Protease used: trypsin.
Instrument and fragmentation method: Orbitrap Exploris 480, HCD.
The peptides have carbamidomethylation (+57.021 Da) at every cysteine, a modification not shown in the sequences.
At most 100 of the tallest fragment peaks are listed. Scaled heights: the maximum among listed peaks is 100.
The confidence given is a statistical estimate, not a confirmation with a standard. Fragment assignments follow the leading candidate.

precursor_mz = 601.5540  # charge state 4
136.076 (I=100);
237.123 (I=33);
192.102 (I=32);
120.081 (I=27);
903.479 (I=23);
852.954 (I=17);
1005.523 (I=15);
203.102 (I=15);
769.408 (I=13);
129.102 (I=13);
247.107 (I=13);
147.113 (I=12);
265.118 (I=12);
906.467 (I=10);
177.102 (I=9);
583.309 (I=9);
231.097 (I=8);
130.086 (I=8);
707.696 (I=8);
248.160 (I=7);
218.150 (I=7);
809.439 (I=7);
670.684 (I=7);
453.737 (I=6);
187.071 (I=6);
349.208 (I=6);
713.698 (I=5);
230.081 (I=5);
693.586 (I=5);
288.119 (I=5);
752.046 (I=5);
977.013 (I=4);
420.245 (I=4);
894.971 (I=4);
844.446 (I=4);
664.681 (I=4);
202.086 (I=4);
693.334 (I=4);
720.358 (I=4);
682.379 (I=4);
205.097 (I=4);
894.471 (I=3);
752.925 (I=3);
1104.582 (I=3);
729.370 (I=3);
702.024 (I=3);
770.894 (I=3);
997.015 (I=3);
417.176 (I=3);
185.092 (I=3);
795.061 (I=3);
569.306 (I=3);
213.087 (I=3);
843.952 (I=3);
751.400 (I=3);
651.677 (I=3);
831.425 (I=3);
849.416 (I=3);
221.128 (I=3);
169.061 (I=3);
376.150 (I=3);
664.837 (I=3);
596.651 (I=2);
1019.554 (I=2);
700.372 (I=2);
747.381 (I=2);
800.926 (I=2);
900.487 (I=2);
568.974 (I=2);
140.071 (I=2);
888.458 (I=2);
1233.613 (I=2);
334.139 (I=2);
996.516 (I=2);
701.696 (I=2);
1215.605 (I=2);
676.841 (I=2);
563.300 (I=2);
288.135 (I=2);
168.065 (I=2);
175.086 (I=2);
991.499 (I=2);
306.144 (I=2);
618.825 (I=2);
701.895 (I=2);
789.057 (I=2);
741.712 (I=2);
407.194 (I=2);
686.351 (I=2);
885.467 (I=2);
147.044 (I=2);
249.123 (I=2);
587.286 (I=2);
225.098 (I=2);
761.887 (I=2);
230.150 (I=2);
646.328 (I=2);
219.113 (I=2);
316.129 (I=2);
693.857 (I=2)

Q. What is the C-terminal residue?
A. K, that is, lysine.

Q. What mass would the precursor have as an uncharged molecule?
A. Neutral mass: 2402.187 Da; formula: (m/z − 1.00728) × 4.

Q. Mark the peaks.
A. {"147.113": "y1 +K", "248.160": "y2 +T", "349.208": "y3 +T", "420.245": "y4 +A", "583.309": "y5 +Y", "682.379": "y6 +V", "769.408": "y7 +S", "906.467": "y8 +H", "453.737": "y8++", "1019.554": "y9 +I", "701.895": "y12++ +QRV", "809.439": "y14++ +NT", "852.954": "y15++ +S", "568.974": "y15+++", "903.479": "y16++ +T", "977.013": "y17++ +F", "651.677": "y17+++", "1005.523": "y18++ +G", "670.684": "y18+++", "713.698": "y19+++ +E", "747.381": "y20+++ +T", "265.118": "b2 +YT", "129.102": "y1-H2O", "130.086": "y1-NH3", "230.150": "y2-H2O", "751.400": "y7-H2O", "888.458": "y8-H2O", "800.926": "y14-NH3++", "843.952": "y15-H2O++", "844.446": "y15-NH3++", "894.471": "y16-H2O++", "894.971": "y16-NH3++", "996.516": "y18-H2O++", "997.015": "y18-NH3++", "247.107": "b2-H2O", "376.150": "b3-H2O", "237.123": "a2", "169.061": "internal EG-H2O", "177.102": "internal GF-CO", "185.092": "internal TT-H2O", "187.071": "internal EG", "203.102": "internal TT", "205.097": "internal GF", "213.087": "internal TE-H2O", "221.128": "internal FT-CO", "225.098": "internal HS", "231.097": "internal TE", "249.123": "internal FT", "288.119": "internal TEG", "288.135": "internal GFT-H2O", "306.144": "internal GFT", "316.129": "internal EGF-H2O", "334.139": "internal EGF", "120.081": "imm F", "136.076": "imm Y", "569.306": "y15+++ isotope"}

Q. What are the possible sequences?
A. YTEGFTSNTQRVIHSVYATTK, probability 99%

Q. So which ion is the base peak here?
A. m/z 136.076 represents imm Y, namely the immonium ion of tyrosine.

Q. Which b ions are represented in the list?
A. b2.